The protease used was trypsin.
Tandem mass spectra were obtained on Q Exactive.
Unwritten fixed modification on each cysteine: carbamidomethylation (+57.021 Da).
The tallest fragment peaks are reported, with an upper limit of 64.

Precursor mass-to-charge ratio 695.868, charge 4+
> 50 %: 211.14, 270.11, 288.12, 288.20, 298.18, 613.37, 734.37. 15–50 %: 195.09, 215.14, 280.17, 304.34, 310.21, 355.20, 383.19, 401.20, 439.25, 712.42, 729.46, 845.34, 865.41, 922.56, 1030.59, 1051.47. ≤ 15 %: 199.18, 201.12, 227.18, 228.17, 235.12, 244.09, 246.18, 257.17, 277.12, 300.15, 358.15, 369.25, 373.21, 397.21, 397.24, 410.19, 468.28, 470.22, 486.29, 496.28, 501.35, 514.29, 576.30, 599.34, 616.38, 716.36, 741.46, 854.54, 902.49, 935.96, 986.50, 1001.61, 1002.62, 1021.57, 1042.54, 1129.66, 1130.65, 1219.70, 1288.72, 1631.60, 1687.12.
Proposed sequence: GETLLSPLVMCGPHGTEFLKPVELR
Reliability: 0.90
Mods: only the fixed ones
Chemical formula: C124H202N32O36S2
Calculated monoisotopic mass: 2779.4401 Da
Backbone bonds with an ion: 11 of 24
Fragment annotation: 270.11 = b3-H2O | 280.17 = LSP-H2O internal | 288.12 = b3 | 288.20 = y2 | 298.18 = LSP internal | 310.21 = PLV internal | 373.21 = a4 | 383.19 = b4-H2O | 397.24 = SPLV internal | 401.20 = b4 | 439.25 = PVEL internal | 486.29 = a5 | 496.28 = b5-H2O | 514.29 = b5 | 613.37 = y5 | 741.46 = y6 | 854.54 = y7 | 935.96 = y16++ | 1001.61 = y8 | 1002.62 = y8 isotope | 1130.65 = y9 | 1288.72 = y11
Probable second peptide in the scan: GHYTEGAELVDSVLDVVRK (3+, m/z 696.36): 195.09 = b2 | 358.15 = b3 | 501.35 = y4 | 616.38 = y5 | 729.46 = y6 | 845.34 = b8 | 1030.59 = y9 | 1129.66 = y10